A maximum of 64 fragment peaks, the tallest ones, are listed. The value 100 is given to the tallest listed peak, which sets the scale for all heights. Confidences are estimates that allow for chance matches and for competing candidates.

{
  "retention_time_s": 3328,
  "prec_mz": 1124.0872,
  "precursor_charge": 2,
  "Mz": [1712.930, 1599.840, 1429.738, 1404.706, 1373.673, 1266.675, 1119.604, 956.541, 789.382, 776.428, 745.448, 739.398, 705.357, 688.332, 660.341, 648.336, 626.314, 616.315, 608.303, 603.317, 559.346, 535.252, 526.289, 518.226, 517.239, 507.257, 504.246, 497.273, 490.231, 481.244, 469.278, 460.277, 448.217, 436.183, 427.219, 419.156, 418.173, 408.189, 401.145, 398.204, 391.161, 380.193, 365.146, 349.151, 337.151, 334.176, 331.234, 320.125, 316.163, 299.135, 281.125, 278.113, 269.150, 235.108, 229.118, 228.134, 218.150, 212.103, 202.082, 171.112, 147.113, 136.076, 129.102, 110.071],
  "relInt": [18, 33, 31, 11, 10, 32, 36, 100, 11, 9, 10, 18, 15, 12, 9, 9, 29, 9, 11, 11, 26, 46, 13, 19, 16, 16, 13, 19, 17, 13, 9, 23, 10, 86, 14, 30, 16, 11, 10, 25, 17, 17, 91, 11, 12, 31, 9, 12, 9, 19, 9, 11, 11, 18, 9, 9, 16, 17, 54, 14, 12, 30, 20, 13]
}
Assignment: SNYAVIGLYFYPNSVVEIAK (0.99)
Monoisotopic mass: 2246.1623 Da | Error: -1.1 ppm | Bond coverage: 16 of 19 | Observed mass: 2246.160 Da
Annotation: y9 = 956.541 | b3 = 365.146 | b4 = 436.183 | b2 = 202.082 | b5 = 535.252 | y10 = 1119.604 | y14 = 1599.840 | y11 = 1266.675 | y12 = 1429.738 | YAV internal = 334.176 | b4-NH3 = 419.156 | imm(Y) = 136.076 | PNSVVE internal = 626.314 | y5 = 559.346 | PNSV internal = 398.204 | y4 = 460.277 | y1-H2O = 129.102 | PNSVV internal = 497.273 | b5-NH3 = 518.226 | PNS internal = 299.135 | y15 = 1712.930 | YA internal = 235.108 | PN internal = 212.103 | b5-H2O = 517.239 | y2 = 218.150 | a5 = 507.257 | b4-H2O = 418.173 | b7 = 705.357 | AV internal = 171.112 | GLYF internal = 481.244 | a3 = 337.151 | y1 = 147.113 | b7-NH3 = 688.332 | a4 = 408.189 | NYA internal = 349.151 | NY internal = 278.113 | NYAV internal = 448.217 | y7 = 745.448 | PNS-H2O internal = 281.125 | VE internal = 229.118 | y3 = 331.234 | b6 = 648.336

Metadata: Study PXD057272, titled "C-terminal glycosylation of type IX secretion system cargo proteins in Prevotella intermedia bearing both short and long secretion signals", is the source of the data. The specimen is from Prevotella intermedia ATCC 25611 = DSM 20706. Experimental condition: strain: ATCC 25611; medium: brain-heart infusion and tryptic soy broth with hemin, vitamin K and cysteine; time: 24 h growth. The digestion used trypsin. MS/MS acquired on Orbitrap Fusion Lumos.